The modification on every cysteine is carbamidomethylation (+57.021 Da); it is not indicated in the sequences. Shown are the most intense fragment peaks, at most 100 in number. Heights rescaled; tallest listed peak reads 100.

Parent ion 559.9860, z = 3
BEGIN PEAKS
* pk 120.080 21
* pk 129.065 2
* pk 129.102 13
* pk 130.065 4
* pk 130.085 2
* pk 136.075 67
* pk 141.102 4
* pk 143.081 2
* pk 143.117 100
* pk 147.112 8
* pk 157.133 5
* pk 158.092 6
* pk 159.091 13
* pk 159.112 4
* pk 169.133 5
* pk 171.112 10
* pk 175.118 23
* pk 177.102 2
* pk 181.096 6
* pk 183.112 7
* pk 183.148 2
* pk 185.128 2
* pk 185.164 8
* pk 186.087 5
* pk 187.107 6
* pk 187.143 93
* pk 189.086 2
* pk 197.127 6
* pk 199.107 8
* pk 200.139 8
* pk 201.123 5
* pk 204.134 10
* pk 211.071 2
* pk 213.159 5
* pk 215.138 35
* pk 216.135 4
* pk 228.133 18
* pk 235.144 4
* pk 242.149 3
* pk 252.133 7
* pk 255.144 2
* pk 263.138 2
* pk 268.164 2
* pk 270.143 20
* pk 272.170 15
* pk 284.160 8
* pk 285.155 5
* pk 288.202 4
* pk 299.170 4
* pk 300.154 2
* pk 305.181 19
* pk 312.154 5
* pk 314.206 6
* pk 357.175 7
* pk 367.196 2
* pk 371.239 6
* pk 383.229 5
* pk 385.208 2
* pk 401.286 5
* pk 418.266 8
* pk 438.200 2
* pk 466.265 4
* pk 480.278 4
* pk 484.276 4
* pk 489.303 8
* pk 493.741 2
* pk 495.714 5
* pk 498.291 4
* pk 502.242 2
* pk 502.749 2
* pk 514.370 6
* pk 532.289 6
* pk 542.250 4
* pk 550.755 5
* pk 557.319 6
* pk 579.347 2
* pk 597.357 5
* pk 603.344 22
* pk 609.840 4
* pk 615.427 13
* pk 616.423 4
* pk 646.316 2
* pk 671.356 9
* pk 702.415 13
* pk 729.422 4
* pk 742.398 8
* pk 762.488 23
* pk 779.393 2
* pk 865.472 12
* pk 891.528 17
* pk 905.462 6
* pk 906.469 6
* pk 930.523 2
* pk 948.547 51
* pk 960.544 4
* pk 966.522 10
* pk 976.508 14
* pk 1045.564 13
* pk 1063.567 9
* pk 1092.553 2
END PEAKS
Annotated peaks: 129.102 -> y1-H2O, 130.085 -> y1-NH3, 136.075 -> immonium Y, 147.112 -> y1, 187.107 -> y2-NH3, 187.143 -> a2, 197.127 -> b2-H2O, 201.123 -> y4-NH3^2, 204.134 -> y2, 215.138 -> b2, 285.155 -> internal-VNA, 299.170 -> internal-NAL, 305.181 -> y3, 314.206 -> b3, 383.229 -> b4-H2O, 418.266 -> y4, 484.276 -> b5-H2O, 489.303 -> y5, 532.289 -> y10^2, 597.357 -> b6-H2O, 603.344 -> y6, 646.316 -> internal-PTYVNA, 702.415 -> y7, 865.472 -> y8, 966.522 -> y9, 1045.564 -> y10-H2O, 1063.567 -> y10
Proposed sequence: TLVSTLPTYVNALTGK (confidence 99%)
Modifications: none; Formula: C76H128N18O24; Calculated mass: 1676.9349 Da; Error: +0.8 ppm; Order not shown by the fragments: T1-L2, S4-L6

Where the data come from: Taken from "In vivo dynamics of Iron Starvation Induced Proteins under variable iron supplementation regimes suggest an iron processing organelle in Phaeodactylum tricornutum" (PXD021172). Derived from Phaeodactylum tricornutum. Conditions of this sample: material: cells. Protease used: trypsin. MS/MS acquired on Q Exactive Plus.